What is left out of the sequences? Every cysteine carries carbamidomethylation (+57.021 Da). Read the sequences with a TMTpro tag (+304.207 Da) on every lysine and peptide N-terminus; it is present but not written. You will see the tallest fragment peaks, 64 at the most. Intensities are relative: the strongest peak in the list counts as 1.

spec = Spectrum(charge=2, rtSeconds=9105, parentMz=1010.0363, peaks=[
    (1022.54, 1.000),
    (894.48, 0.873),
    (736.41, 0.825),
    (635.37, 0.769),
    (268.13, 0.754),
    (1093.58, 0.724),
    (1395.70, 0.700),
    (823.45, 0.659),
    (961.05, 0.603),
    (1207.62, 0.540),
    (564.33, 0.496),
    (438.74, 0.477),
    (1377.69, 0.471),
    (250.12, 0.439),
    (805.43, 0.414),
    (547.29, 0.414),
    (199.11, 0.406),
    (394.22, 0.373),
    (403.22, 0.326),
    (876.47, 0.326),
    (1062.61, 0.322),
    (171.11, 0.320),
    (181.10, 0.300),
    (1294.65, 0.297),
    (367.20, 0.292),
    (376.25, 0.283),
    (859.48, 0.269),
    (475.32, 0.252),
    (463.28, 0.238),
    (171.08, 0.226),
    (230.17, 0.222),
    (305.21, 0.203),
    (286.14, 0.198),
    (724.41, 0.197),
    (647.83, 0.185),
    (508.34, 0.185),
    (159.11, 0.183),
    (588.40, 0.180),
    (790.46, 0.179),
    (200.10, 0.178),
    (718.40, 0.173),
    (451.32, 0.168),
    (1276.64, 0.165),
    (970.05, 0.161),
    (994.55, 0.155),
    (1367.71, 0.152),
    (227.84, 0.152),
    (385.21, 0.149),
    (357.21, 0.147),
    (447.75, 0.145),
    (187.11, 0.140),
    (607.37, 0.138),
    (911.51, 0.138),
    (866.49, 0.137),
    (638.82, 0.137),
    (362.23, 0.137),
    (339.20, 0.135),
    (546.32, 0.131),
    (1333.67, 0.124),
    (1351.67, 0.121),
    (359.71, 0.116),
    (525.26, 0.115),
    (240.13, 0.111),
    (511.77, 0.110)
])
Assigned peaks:
intact tag	305.21
b1	376.25
y1	451.32
b2	475.32
y2	508.34
b3	588.40
y4	724.41
b5	790.46
b6-H3PO4	859.48
parent-H3PO4++	961.05
y7	1062.61
Proposed peptide: AVLSDS[+79.9663]PQLSEGK (0.90)
Mods: phosphorylation on S6; Molecular formula: C72[13C]14H146N17[15N]4O31P; Precursor mass error: -0.1 ppm; Intensity explained: 14%; Backbone bonds with an ion: 8 of 12; Protein: HAUS augmin-like complex subunit 6 (HAUS6, Q7Z4H7); Species: Homo sapiens

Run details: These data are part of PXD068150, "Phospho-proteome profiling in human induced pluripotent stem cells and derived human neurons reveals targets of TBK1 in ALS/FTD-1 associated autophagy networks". The sample was obtained from Homo sapiens. Experimental condition: method: TMTpro 18-plex, Orbitrap HCD MS2. Protein cleavage by trypsin. The technique used to fragment the peptides was HCD.